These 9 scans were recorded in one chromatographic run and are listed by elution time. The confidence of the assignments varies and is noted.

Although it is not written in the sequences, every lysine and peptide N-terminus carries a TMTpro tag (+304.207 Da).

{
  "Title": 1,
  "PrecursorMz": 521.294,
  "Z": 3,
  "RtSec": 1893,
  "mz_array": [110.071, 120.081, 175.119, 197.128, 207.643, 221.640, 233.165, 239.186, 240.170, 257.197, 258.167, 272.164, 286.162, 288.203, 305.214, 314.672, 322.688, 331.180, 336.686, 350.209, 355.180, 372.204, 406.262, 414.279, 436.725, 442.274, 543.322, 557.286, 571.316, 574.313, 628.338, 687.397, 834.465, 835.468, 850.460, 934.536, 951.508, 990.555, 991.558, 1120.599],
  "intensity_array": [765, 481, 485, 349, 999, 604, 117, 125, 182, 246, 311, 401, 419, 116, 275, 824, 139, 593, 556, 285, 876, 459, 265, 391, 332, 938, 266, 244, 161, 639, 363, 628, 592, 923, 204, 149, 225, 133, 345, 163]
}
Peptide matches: unassigned

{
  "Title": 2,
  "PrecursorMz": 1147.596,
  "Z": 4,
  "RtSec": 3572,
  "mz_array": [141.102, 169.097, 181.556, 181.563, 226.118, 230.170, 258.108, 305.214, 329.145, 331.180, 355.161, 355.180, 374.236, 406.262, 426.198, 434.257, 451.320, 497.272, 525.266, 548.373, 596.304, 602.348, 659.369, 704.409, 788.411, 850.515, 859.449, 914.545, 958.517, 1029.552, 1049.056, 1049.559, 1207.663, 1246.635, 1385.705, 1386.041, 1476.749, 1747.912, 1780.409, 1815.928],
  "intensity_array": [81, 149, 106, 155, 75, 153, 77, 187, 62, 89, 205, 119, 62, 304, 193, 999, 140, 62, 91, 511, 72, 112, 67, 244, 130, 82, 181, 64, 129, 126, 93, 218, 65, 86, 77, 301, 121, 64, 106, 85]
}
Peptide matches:
#1 M(ox)AAAAAVEAAAPMGALWGLVHDFVVGQQEGPADQVAADVK isolated at M+1 (prob. 55%)
#2 TEADMEEYIWENSSSERNILETLLQM(ox)KAAEK (prob. 10%)
#3 other (prob. 35%)
Ions assigned (top candidate): 305.214 whole tag, 451.320 y1, 659.369 y10++, 1476.749 b13

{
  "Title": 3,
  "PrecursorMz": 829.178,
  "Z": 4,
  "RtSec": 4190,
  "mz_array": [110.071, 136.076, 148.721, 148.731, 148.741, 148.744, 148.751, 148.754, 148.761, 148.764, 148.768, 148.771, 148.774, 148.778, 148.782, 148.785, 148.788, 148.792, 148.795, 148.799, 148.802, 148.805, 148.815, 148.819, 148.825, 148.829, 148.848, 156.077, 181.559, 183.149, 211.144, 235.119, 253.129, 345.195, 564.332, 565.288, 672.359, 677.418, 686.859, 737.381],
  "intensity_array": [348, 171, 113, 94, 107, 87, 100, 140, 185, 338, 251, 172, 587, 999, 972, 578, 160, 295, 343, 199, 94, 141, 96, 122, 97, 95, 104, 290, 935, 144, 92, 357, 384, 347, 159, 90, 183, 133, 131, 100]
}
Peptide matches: no reliable match

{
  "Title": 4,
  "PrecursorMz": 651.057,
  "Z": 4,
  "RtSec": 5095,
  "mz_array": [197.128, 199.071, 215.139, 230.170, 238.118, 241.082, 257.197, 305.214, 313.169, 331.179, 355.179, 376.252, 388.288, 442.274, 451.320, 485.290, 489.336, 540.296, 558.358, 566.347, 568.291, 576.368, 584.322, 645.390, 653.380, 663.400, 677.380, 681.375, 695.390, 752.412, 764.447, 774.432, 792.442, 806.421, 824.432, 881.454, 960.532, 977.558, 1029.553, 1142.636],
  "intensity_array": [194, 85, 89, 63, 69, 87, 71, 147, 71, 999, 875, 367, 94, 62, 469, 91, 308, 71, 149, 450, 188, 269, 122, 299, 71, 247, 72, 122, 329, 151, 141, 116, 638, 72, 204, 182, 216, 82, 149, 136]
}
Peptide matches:
#1 DEMDDDTMFTTLGEEDK isolated at M+1 (prob. 90%)
Ions assigned: 305.214 whole tag, 451.320 y1, 566.347 y2, 677.380 y3-H2O, 695.390 y3, 806.421 y4-H2O, 824.432 y4, 881.454 y5

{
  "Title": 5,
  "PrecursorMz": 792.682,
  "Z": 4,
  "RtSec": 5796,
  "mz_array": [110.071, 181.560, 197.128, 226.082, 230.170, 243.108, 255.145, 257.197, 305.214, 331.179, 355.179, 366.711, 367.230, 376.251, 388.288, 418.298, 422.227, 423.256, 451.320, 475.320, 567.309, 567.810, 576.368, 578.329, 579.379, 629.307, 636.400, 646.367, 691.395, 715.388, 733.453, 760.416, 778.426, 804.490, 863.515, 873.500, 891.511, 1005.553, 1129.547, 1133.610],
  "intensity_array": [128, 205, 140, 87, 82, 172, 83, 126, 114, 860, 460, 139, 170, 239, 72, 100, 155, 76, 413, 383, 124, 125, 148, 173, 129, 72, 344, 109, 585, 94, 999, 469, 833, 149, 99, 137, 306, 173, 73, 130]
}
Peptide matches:
#1 AASTAPSSTSTPAASSAGLIYIDPSNLRR isolated at M+1 (prob. 45%)
#2 other (prob. 55%)
Ions assigned: 305.214 whole tag, 376.251 b1, 567.309 y9++, 567.810 y9++ 13C, 1133.610 y9

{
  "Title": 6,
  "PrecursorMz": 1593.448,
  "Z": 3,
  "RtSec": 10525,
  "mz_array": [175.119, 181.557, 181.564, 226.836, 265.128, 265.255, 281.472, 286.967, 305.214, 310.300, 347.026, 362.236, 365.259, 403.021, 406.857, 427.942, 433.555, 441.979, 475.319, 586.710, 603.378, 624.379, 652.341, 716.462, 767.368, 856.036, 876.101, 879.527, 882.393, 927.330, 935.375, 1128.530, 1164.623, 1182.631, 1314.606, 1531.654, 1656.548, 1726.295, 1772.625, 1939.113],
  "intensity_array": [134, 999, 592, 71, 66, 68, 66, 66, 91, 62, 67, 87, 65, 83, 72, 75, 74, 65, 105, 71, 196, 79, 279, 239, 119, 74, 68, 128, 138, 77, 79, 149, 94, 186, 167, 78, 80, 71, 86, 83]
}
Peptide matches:
#1 GLQLYSSEPTEPYLSSQNYGELFSNQIIWFVDDTNVYR isolated at M+1 (prob. 70%)
#2 GLQLYSSEPTEPYLSSQN(deam)YGELFSNQIIWFVDDTNVYR (prob. 10%)
#3 GLQLYSSEPTEPYLSSQNYGELFSN(deam)QIIWFVDDTNVYR (prob. 5%)
#4 other (prob. 15%)
Either deamidation, or the instrument picked a heavier isotope.
Ions assigned (top candidate): 175.119 y1, 305.214 whole tag, 362.236 b1, 475.319 b2, 603.378 b3, 652.341 y5, 716.462 b4, 767.368 y6, 879.527 b5, 882.393 y7, 1128.530 y9, 1164.623 b8-H2O, 1182.631 b8, 1314.606 y10

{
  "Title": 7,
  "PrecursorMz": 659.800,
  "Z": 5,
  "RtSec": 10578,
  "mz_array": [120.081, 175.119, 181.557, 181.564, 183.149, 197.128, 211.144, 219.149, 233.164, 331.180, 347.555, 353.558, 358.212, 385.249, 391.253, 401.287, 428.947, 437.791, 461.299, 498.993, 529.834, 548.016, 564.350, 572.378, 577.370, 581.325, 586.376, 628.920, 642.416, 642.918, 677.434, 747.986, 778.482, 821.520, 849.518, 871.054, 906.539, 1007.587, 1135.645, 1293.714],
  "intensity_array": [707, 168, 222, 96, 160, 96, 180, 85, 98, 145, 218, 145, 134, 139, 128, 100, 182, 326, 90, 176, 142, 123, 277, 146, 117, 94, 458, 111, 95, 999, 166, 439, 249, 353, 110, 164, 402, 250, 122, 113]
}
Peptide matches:
#1 KHPSLIPLFVFIGTGATGATLYLLR isolated at M+1 (prob. 99%)
Ions assigned: 120.081 Imm-F, 175.119 y1, 183.149 internal-IP-CO, 211.144 internal-IP, 353.558 b4+++, 358.212 internal-PLF, 391.253 b5+++, 401.287 y3, 428.947 b6+++, 437.791 b2++, 461.299 b7+++, 498.993 b8+++, 529.834 b4++, 548.016 b9+++, 564.350 y4, 577.370 b5-H2O++, 586.376 b5++, 642.918 b6++, 677.434 y5, 747.986 b8++, 778.482 y6, 821.520 b9++, 849.518 y7, 871.054 b10++, 906.539 y8, 1007.587 y9, 1135.645 y11, 1293.714 y13

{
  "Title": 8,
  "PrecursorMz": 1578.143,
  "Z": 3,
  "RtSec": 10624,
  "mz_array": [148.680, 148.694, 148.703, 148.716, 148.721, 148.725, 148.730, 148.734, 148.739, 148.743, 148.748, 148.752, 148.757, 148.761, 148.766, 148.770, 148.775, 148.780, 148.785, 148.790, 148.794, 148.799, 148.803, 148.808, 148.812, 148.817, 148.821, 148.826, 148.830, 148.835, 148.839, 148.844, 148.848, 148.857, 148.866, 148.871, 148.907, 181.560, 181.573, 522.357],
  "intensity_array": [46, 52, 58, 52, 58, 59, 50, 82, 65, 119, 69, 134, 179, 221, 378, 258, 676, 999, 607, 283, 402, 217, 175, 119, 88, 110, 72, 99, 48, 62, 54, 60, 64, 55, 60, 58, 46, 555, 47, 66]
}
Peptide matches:
#1 VFYHLGAFEESLNYALGAGDLFNVNDNSEYVETIIAK isolated at M+1 (prob. 45%)
#2 other (prob. 55%)
Ions assigned: 522.357 y2

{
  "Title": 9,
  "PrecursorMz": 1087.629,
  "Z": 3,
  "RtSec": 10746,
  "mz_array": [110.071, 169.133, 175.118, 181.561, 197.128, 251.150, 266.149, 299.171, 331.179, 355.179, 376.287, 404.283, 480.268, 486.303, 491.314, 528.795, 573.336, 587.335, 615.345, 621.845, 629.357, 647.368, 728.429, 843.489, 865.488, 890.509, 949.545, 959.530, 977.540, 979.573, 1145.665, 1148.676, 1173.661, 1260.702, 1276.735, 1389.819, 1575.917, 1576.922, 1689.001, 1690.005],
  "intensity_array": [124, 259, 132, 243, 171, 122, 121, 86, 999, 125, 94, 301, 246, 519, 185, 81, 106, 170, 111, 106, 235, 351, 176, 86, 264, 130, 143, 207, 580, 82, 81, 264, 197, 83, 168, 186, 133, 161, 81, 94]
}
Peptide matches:
#1 GIPGDASGPLSGKNLSEVVNSIVWVR isolated at M+1 (prob. 55%)
#2 VFPEHIGEDVLRPAMLAKFRVAR isolated at M+1 (prob. 15%)
#3 other (prob. 30%)
Different peptides fit this precursor.
Ions assigned (top candidate): 175.118 y1, 959.530 b8

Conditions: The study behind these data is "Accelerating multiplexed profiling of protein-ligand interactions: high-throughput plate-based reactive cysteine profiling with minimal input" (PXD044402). Biological source: Homo sapiens. Digest: trypsin. The measurements used Orbitrap Eclipse as the mass spectrometer and HCD for fragmentation.